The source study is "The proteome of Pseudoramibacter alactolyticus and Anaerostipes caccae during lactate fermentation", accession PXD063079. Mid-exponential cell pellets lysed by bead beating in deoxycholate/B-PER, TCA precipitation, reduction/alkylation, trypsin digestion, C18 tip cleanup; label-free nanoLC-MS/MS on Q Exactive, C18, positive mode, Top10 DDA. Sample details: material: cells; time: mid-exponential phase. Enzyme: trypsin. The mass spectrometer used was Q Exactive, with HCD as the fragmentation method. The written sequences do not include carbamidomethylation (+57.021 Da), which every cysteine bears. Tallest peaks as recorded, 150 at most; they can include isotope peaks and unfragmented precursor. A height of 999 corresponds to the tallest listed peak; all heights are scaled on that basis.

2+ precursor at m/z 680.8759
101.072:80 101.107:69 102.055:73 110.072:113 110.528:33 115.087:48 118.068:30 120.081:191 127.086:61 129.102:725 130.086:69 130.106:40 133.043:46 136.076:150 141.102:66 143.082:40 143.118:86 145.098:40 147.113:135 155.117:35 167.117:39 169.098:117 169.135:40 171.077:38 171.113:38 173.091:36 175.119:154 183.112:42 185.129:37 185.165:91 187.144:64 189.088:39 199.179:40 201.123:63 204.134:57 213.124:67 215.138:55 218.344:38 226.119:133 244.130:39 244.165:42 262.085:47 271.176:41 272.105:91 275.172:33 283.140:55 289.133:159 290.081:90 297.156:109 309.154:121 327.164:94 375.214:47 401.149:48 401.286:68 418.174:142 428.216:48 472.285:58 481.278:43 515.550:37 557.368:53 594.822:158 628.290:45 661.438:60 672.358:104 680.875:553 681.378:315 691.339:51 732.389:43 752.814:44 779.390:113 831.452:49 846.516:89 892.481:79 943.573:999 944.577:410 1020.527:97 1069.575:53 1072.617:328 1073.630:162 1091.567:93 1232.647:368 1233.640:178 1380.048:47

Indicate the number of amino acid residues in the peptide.
It contains 11 residues.

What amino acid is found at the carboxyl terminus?
Arginine [R].

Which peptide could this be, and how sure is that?
KCEPGQFIIIR
Estimated confidence: confident, 99%
Competing matches: none close

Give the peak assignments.
ion	m/z
imm Q	101.072
a1	101.107
imm E	102.055
imm F	120.081
imm C(cam)	133.043
y1	175.119
y2-NH3	271.176
b2-NH3	272.105
int(PGQ)	283.140
b2	289.133
b3-NH3	401.149
y3	401.286
b3	418.174
y8^2	472.285
y5	661.438
precursor-NH3^2	672.358
precursor^2	680.875
precursor^2 M+1	681.378
y7	846.516
y8	943.573
y8 M+1	944.577
y9	1072.617
y9 M+1	1073.630
y10	1232.647
y10 M+1	1233.640